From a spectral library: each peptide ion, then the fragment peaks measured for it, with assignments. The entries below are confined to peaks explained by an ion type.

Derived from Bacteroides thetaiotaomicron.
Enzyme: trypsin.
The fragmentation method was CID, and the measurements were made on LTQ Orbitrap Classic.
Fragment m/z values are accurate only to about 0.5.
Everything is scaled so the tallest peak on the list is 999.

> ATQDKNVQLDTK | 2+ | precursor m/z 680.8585
230.3 25 y2-H2O
248.2 144 y2
363.3 36 y3
416.3 26 b4
476.4 42 y4
585.9 47 y10-H2O++
594.9 44 y10++
604.4 42 y5
641.5 36 b6-NH3
658.5 35 b6
672.1 999 p-H2O++
703.5 28 y6
757.5 57 b7
758.4 12 b7 iso1
817.5 92 y7
818.5 22 y7 iso1
885.5 34 b8
886.5 11 b8 iso1
945.6 70 y8
946.7 37 y8 iso1
998.5 30 b9
999.6 16 b9 iso1
1060.6 64 y9
1061.7 24 y9 iso1
1095.6 88 b10-H2O
1113.6 314 b10
1114.6 119 b10 iso1
1214.6 19 b11
1215.6 17 b11 iso1
Posterior probability: 99%

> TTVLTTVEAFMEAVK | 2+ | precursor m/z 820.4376
317.4 119 y3
446.4 267 y4
577.4 289 y5
599.5 103 b6-H2O
617.5 116 b6
698.4 452 b7-H2O
716.4 213 b7
719.6 108 y13++
724.4 467 y6
795.4 385 y7
796.4 119 y7 iso1
811.6 408 p-H2O++
898.4 170 b9-H2O
924.4 999 y8
925.5 155 y8 iso1
1023.5 371 y9
1024.7 91 y9 iso1
1045.5 176 b10-H2O
1063.5 111 b10
1124.6 482 y10
1125.8 127 y10 iso1
1225.5 385 y11
1323.7 240 b12
1338.7 99 y12
1394.6 99 b13
1493.6 632 b14
1494.7 226 b14 iso1
Posterior probability: 99%